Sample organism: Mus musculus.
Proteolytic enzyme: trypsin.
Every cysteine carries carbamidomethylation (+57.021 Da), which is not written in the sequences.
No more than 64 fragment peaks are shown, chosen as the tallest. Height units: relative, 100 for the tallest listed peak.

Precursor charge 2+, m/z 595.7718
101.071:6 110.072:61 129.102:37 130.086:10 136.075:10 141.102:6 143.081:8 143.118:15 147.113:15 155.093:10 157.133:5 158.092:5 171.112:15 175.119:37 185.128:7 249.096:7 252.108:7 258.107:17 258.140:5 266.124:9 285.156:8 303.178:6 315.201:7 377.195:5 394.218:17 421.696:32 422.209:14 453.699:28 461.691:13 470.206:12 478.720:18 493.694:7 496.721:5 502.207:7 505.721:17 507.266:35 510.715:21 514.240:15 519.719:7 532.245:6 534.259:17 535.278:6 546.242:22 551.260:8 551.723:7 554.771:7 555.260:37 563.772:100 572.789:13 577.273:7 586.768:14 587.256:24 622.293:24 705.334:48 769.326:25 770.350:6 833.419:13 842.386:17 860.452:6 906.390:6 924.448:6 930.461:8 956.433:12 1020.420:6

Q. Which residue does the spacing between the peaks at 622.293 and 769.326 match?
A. The separation is 147.033, consistent with methionine (M) with oxidation at residue mass 147.035.

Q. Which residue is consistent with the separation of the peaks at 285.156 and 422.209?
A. gap=137.053; residue=histidine (H); residue mass=137.059

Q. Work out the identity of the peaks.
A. 175.12 -> y1 | 303.18 -> y2 | 507.27 -> y4 | 622.29 -> y5 | 769.33 -> y6 | 906.39 -> y7 | 453.70 -> y7^2 | 1020.42 -> y8 | 510.72 -> y8^2 | 546.24 -> y9^2 | 171.11 -> b2 | 285.16 -> b3 | 422.21 -> b4 | 158.09 -> y1-NH3 | 705.33 -> y6-CH4SO | 842.39 -> y7-CH4SO | 421.70 -> y7-CH4SO^2 | 956.43 -> y8-CH4SO | 478.72 -> y8-CH4SO^2 | 502.21 -> y8-NH3^2 | 514.24 -> y9-CH4SO^2 | 143.12 -> a2 | 394.22 -> a4 | 563.77 -> prec-CH4SO^2 | 586.77 -> prec-H2O^2 | 587.26 -> prec-NH3^2 | 101.07 -> Imm-Q | 110.07 -> Imm-H

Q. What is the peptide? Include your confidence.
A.
1) VANHM(+15.99)DGFQR [firm]

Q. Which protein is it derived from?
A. Phosphatidylinositol-3-phosphatase SAC1 (Sacm1l, Q9EP69), residues 281 to 290.

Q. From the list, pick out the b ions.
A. b2, b3 and b4.

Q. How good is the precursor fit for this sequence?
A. m/z (calc) = 595.7722; error = -0.7 ppm.

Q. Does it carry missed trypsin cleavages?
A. Zero missed sites.